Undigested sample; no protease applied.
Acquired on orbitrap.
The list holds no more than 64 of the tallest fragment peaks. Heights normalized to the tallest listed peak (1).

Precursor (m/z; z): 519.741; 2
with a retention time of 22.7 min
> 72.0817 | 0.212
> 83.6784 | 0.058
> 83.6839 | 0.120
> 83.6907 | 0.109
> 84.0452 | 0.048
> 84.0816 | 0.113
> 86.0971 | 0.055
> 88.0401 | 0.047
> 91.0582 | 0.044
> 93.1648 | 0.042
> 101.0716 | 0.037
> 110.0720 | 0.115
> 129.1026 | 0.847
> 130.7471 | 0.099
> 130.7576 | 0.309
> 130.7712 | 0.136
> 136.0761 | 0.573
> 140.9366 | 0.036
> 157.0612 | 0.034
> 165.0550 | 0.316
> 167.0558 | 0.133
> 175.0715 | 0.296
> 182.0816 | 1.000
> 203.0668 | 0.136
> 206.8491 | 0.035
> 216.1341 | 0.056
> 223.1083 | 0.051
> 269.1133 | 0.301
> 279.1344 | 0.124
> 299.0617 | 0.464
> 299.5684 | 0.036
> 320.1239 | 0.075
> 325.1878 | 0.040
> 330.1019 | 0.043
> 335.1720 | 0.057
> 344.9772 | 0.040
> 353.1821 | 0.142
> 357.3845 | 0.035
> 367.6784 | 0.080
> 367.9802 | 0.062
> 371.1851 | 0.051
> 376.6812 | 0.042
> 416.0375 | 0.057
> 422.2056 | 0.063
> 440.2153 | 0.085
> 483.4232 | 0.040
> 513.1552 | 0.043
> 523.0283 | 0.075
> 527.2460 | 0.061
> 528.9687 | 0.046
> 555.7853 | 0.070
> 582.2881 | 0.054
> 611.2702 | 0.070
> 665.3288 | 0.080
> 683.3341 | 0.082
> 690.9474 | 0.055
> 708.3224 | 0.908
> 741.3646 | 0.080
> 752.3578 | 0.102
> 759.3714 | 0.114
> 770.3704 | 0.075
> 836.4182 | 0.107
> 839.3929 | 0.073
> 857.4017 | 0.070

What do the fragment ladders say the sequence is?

Given a precursor m/z of 519.741 and a charge of 2+, the neutral mass equals 1037.467 Da.

From the C-terminus, the y series, with water plus one proton (19.018) as its origin:
y1 182.0816: +163.0638 = Y
y2 269.1133: +87.0317 = S
y(n) 611.2702: +342.1569 = a gap, left open
y(n) 708.3224: +97.0522 = P
y(n) 836.4182: +128.0958 = K
MH+ minus the last y ion: 202.06 = possibly D + S

The b series is read from the N-terminus and starts from a proton (1.007):
b2 203.0668: +202.0595 = possibly A + M, or C + V, or D + S
b(n) 582.2881: +379.2213 = a gap, left open
b(n) 683.3341: +101.0460 = T
b(n) 770.3704: +87.0363 = S
b(n) 857.4017: +87.0313 = S
Delta (MH+ - H2O - last b): 163.06 = Y

The complement of y 611.2702 lies 154.08 from b 582.2881: possibly G + P

Partial sequence: <gap 202.0595>KP<gap 154.08>TSSY.

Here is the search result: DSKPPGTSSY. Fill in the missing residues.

Gap 202.0595 -> DS (202.059)
Gap 154.08 -> PG (154.074)
Peptide mass: 1037.467 Da (calculated).

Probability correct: 0.99
Annotated peaks:
- 84.0816: Imm-K-NH3
- 88.0401: a1
- 136.0761: Imm-Y
- 175.0715: a2
- 182.0816: y1
- 203.0668: b2
- 216.1341: int. SK
- 269.1133: y2
- 353.1821: int. PPGT
- 376.6812: b8-H2O++
- 440.2153: int. PPGTS
- 527.2460: int. PPGTSS
- 582.2881: b6
- 611.2702: y6
- 665.3288: b7-H2O
- 683.3341: b7
- 708.3224: y7
- 752.3578: b8-H2O
- 770.3704: b8
- 836.4182: y8
- 839.3929: b9-H2O
- 857.4017: b9